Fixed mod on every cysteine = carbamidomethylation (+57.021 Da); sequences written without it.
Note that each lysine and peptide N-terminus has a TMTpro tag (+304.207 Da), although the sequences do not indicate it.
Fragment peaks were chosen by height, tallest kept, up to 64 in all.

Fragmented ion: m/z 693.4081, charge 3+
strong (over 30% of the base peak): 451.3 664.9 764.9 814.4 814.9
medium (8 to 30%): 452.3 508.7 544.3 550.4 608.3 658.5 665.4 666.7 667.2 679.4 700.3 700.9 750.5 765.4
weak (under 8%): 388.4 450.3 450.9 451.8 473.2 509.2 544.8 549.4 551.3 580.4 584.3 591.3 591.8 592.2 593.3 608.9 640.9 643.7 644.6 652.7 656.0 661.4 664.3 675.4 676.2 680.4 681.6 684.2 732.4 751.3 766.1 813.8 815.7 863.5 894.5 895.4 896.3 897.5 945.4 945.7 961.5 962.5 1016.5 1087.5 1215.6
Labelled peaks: y1 +K 451.3 | y2 +V 550.4 | y3 +E 679.4 | y4 +A 750.5 | y5 +L 863.5 | b4 591.3 | b8 945.7 | b8(2+) 473.2 | b9 +A 1016.5 | b9(2+) 508.7 | b10 +A 1087.5 | b10(2+) 544.3 | b11 +Q 1215.6 | b12(2+) +L 664.9 | b13(2+) +A 700.3 | b14(2+) +E 764.9 | b15(2+) +V 814.4 | y2 isotope 551.3 | y3 isotope 680.4 | y4 isotope 751.3
Candidates:
#1 GGTAPSAVAAQLAEVK, firm
Mods: only the fixed ones | Elemental formula: C79[13C]14H158N20[15N]4O28 | Mass error: -0.2 ppm | Backbone bonds with an ion: 9 of 15 | Source protein: Argininosuccinate lyase (argH, A0A291Q4E4) | Location: 447-462 | Measured neutral mass: 2077.202 Da | Order taken from the database: G1-A4, P5-V8

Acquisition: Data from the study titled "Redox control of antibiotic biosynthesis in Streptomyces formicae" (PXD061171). Taxon: Streptomyces formicae. Sample conditions: material: whole-cell biomass; medium: SFM agar; time: 5 days growth. Peptides were generated by digestion with trypsin. Which instrument and fragmentation? Orbitrap Eclipse and CID. Fragment tolerance: 0.5 m/z.